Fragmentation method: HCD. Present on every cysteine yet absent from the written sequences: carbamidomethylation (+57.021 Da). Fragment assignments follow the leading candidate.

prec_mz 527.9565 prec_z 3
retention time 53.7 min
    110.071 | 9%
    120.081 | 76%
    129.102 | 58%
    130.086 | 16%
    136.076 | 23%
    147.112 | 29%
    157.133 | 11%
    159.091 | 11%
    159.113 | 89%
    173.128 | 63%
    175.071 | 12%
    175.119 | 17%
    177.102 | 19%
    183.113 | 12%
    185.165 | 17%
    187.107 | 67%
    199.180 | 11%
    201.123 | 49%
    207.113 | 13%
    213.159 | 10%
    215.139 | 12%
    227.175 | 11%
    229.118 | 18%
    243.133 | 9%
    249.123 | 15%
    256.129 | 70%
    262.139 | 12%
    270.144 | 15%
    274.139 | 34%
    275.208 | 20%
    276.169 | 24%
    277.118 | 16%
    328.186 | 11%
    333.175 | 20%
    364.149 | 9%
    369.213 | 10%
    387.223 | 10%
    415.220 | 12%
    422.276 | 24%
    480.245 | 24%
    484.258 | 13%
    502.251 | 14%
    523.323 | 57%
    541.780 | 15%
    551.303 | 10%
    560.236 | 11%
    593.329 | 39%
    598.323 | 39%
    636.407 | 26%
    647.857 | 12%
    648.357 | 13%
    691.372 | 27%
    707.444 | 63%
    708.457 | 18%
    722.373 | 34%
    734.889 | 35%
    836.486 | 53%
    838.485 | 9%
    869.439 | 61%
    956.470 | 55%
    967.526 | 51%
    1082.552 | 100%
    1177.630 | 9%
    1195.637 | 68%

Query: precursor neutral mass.
Evaluating 3 × (m/z − 1.00728) gives 1580.848 Da.

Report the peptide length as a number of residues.
Length: 14 residues.

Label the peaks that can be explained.
147.112 (y_1); 275.208 (y_2); 422.276 (y_3); 523.323 (y_4); 636.407 (y_5); 707.444 (y_6); 836.486 (y_7); 967.526 (y_8); 1082.552 (y_9); 541.780 (y_9 2+); 1195.637 (y_10); 598.323 (y_10 2+); 647.857 (y_11 2+); 691.372 (y_12 2+); 734.889 (y_13 2+); 201.123 (b_2); 387.223 (b_4); 129.102 (y_1-H2O); 130.086 (y_1-NH3); 1177.630 (y_10-H2O); 183.113 (b_2-H2O); 270.144 (b_3-H2O); 369.213 (b_4-H2O); 173.128 (a_2); 159.113 (internal SV-CO); 175.071 (internal SS); 185.165 (internal VL-CO); 187.107 (internal SV); 213.159 (internal VL); 215.139 (internal IT); 229.118 (internal LD); 249.123 (internal TF); 256.129 (internal SSV-H2O); 274.139 (internal SSV); 276.169 (internal FK); 328.186 (internal VLD); 415.220 (internal SVLD); 120.081 (F immonium); 648.357 (y_11 2+ M+1)

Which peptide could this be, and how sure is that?
ISSVLDMEAITFKK, 0.99

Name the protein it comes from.
Calpain-1 catalytic subunit (CAPN1, P07384), residues 254 to 267.

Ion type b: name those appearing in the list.
b2 and b4.

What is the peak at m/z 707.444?
m/z 707.444 is due to y_6, that is, the last 6 residues (AITFKK), charge 1+.

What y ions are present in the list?
y1, y2, y3, y4, y5, y6, y7, y8, y9, y10, y11, y12 and y13.